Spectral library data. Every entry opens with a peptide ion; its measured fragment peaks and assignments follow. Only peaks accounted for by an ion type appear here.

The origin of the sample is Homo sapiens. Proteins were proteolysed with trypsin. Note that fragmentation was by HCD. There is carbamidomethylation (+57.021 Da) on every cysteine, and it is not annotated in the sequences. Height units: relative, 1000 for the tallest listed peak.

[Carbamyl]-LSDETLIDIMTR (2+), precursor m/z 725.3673
BEGIN PEAKS
129.102(817) a1
157.097(383) b1
175.119(267) y1
203.066(224) internal SD
216.133(115) a2
245.077(224) internal DE
258.156(223) y2-18
276.167(123) y2
328.114(260) internal DET-18
341.146(167) b3-18
346.123(238) internal DET
390.183(177) y3-17
407.206(207) y3
433.158(163) internal SDET
488.199(126) b4
502.283(111) y4-18
520.293(930) y4
571.238(256) b5-18
589.251(121) b5
635.318(795) y5
748.404(1000) y6
861.487(524) y7
962.532(603) y8
1091.588(261) y9
1293.632(673) y11
END PEAKS
Certainty: 0.99

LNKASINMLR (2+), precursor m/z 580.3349
BEGIN PEAKS
175.119(112) y1
200.139(77) a2
211.108(84) b2-17
228.135(156) b2
243.146(114) internal NK
288.203(40) y2
314.183(44) internal NKA
339.203(83) b3-17
356.227(48) b3
409.256(59) b4-18
410.239(69) b4-17
427.267(135) b4
458.258(53) y8-17^2
466.771(360) y8^2
515.283(42) y9-17^2
523.794(182) y9^2
533.287(127) y4
571.823(132) parent-17^2
646.373(144) y5
733.404(754) y6
804.439(1000) y7
932.536(315) y8
1046.579(54) y9
END PEAKS
Certainty: 0.99